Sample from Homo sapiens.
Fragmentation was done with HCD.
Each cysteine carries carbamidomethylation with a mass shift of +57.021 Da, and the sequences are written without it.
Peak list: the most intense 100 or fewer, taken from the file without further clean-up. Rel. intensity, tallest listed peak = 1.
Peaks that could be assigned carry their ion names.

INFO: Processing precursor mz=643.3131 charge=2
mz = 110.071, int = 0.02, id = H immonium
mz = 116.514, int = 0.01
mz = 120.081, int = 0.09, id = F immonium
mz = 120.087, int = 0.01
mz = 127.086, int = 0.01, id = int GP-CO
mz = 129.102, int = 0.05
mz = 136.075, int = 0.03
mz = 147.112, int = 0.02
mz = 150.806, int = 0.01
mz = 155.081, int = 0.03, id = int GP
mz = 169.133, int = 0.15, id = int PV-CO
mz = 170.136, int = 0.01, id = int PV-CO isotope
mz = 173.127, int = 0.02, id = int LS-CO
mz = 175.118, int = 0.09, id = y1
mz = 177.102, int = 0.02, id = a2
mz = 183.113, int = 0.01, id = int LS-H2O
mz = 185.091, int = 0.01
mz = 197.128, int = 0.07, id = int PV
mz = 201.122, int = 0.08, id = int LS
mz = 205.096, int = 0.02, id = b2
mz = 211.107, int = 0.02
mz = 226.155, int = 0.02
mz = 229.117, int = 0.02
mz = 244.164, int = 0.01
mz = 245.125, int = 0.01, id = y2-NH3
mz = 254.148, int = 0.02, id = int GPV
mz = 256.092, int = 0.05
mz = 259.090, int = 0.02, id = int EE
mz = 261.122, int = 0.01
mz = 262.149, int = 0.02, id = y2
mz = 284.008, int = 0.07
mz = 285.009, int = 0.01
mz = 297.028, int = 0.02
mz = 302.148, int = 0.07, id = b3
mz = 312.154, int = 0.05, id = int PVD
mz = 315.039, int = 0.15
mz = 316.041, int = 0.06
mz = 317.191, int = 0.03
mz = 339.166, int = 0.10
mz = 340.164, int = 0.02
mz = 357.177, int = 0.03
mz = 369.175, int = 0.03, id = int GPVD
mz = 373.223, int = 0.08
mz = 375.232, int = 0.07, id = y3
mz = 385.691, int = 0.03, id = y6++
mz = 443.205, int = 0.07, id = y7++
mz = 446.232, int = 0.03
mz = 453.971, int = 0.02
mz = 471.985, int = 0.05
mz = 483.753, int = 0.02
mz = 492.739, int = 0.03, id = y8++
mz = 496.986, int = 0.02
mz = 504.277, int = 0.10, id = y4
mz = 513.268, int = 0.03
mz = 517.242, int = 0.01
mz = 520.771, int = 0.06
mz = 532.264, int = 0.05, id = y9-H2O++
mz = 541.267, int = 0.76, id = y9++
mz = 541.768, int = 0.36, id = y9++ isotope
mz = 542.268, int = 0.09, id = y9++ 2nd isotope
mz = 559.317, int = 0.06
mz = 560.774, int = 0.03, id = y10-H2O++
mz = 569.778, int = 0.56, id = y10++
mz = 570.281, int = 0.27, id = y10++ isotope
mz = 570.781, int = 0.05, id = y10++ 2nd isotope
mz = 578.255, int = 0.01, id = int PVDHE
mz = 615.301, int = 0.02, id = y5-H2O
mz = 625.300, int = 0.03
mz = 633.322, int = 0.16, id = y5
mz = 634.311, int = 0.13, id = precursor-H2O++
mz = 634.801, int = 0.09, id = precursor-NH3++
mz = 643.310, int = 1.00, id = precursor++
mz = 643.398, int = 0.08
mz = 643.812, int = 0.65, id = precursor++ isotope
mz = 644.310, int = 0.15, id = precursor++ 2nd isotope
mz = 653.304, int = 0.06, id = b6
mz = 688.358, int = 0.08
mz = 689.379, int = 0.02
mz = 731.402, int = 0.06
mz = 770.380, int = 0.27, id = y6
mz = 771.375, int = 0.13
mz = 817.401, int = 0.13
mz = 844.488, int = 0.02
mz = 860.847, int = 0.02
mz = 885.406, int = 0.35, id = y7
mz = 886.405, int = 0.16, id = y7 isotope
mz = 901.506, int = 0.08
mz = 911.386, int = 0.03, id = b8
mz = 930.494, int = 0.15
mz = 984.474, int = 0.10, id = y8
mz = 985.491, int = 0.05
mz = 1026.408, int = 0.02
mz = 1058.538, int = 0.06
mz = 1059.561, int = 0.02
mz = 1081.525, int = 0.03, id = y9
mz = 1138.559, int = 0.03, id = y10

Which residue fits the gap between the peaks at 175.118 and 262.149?
The gap is 87.031, which matches serine (S), residue mass 87.032.

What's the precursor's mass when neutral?
By the relation M = (m/z − 1.00728) × 2, M is 1284.612 Da.

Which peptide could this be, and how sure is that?
FGPVDHEELSR (99%)

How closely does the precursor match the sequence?
Against the calculated m/z of 643.3122, the error is +1.4 ppm.

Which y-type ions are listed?
y1, y2, y3, y4, y5, y6, y7, y8, y9 and y10.

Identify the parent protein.
Cyclin-dependent kinase inhibitor 1C (CDKN1C, P49918), residues 34 to 44.

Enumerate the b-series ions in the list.
b2, b3, b6 and b8.